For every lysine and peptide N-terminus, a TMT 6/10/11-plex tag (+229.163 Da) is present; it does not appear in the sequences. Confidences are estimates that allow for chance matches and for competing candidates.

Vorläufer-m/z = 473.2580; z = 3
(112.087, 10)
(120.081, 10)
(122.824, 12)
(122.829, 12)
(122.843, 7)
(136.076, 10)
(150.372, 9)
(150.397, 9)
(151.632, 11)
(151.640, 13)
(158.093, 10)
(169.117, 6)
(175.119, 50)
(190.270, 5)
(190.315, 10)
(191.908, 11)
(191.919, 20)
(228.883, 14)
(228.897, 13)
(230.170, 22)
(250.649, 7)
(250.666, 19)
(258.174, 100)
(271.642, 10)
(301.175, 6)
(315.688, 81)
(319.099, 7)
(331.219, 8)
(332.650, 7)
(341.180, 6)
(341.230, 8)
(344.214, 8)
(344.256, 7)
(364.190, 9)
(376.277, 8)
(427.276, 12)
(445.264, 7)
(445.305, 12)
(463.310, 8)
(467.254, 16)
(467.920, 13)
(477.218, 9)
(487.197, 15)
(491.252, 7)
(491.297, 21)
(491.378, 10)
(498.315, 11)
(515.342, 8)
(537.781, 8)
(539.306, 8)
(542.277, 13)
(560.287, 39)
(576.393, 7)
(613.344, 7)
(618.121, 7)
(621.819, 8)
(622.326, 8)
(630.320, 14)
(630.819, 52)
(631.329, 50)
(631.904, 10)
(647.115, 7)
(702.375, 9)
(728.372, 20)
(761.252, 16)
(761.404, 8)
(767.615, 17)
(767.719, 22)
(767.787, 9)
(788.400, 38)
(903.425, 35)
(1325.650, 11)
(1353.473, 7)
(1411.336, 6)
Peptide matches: {"NESLDDALRR": 0.99}
Mods: only the fixed ones
Mass error: -0.2 ppm
Share of listed intensity explained: 46%
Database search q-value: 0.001
Taxon: Lacticaseibacillus rhamnosus
Order not shown by the fragments: E2-S3, L4-D5, A7-L8
Peak identities: 175.12 y1 | 331.22 y2 | 515.34 y4 | 258.17 y4++ | 315.69 y5++ | 537.78 y9++ | 344.21 b1 | 560.29 b3 | 788.40 b5 | 903.43 b6 | 622.33 b9++ | 158.09 y1-NH3 | 427.28 y3-NH3 | 498.32 y4-NH3 | 613.34 y5-NH3 | 728.37 y6-NH3 | 542.28 b3-H2O | 445.26 a2 | 467.25 precursor-H2O+++ | 341.23 internal-ALR | 112.09 immonium R-NH3 | 230.17 whole tag

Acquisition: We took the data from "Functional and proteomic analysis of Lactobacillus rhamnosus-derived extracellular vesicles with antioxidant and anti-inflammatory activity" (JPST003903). Source species: Lacticaseibacillus rhamnosus. Experimental condition: strain: BS-Pro-8 (KCTC 15876BP); material: bacterial vesicles (extracellular vesicles and cell-derived vesicles, pooled); method: TMT 6-plex, nano-LC C18, Orbitrap Exploris 480; tmt channels: extracellular vesicles and cell-derived vesicles. Protease: trypsin. Fragmentation type: HCD.